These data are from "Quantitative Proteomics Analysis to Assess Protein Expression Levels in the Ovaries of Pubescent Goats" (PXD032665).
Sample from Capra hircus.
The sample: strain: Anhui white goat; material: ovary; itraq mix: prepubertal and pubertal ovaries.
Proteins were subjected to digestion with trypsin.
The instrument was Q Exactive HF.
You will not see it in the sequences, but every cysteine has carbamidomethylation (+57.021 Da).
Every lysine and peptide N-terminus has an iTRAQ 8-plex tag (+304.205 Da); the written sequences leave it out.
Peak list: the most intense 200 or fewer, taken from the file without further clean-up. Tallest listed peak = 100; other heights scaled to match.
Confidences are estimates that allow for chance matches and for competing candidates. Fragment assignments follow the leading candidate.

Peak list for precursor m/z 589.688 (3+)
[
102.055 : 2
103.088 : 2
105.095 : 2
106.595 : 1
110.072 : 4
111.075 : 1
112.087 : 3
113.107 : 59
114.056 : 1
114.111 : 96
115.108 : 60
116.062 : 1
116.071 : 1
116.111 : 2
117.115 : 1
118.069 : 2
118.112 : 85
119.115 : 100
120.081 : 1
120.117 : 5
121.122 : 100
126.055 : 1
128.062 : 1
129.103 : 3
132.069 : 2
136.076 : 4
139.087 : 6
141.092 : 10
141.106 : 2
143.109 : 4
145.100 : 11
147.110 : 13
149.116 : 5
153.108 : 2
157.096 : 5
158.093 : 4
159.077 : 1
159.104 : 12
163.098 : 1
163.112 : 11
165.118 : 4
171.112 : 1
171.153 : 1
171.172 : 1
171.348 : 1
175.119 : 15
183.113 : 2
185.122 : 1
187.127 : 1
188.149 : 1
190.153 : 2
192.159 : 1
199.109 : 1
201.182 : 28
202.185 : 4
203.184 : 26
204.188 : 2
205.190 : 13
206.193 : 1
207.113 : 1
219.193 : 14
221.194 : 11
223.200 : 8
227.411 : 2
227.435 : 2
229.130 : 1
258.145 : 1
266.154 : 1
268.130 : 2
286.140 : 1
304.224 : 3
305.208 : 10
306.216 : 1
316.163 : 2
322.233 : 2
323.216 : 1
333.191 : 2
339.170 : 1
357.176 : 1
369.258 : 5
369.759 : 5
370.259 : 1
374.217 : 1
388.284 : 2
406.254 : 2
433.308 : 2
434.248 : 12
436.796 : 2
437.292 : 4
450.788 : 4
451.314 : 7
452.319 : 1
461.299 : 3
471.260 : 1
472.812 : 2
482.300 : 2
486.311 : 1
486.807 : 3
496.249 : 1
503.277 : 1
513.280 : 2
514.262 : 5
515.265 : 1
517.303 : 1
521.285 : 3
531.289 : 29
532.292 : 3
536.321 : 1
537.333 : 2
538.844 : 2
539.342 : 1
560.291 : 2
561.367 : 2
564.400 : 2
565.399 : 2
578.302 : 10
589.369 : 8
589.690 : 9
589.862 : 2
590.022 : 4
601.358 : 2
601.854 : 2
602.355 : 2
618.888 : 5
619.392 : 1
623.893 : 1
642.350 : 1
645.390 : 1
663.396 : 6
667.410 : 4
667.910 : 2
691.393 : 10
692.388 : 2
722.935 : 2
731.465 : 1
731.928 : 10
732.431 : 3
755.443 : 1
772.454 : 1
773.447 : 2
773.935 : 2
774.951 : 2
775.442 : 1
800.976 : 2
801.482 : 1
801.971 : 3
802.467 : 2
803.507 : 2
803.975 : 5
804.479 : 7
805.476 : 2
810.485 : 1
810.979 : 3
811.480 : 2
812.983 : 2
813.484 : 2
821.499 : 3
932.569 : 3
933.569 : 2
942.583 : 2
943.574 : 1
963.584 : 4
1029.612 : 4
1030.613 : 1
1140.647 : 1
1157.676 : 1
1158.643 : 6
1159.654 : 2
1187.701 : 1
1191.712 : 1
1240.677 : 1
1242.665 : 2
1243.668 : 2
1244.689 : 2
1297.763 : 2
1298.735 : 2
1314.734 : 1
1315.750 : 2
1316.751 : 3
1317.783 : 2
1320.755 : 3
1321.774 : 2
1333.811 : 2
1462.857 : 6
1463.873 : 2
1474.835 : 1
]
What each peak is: tag reporter = 121.122 | tag reporter = 119.115 | tag reporter = 114.111 | tag reporter = 118.112 | tag reporter = 115.108 | tag reporter = 113.107 | y5 = 531.289 | y1 = 175.119 | b1 = 434.248 | b4 = 691.393 | b3 = 578.302 | precursor(3+) = 589.690 | b5 = 804.479 | a4 = 663.396 | y5-NH3 = 514.262 | tag reporter = 120.117 | b6(2+) = 618.888 | b7(2+) = 667.410 | precursor(3+) M+1 = 590.022 | y1-NH3 = 158.093 | y6 = 963.584 | y5 M+1 = 532.292 | b2 = 521.285 | immonium R-NH3 = 112.087 | b3-H2O = 560.291 | immonium E = 102.055 | y5-H2O = 513.280 | b7 = 1333.811 | y3 = 333.191 | int(PTS-H2O) = 268.130 | tag reporter = 116.111 | y7(2+) = 538.844 | y3-NH3 = 316.163 | y6(2+) = 482.300 | b7(2+) M+1 = 667.910 | b5 M+1 = 805.476 | a1 = 406.254 | y2-NH3 = 229.130 | int(PTS) = 286.140 | int(SGL) = 258.145 | y9(2+) = 623.893 | tag reporter = 117.115 | b6(2+) M+1 = 619.392 | int(PTSA) = 357.176 | b2-H2O = 503.277 | y7(2+) M+1 = 539.342 | y5-NH3 M+1 = 515.265
Shortlist:
1) ESGLLKPTSAR (confident)
PTMs: only the fixed ones
Chemical formula: C63[13C]14H135N21[15N]2O23
Share of listed intensity explained: 60%
Bond coverage: 9 of 10
Observed mass: 1766.042 Da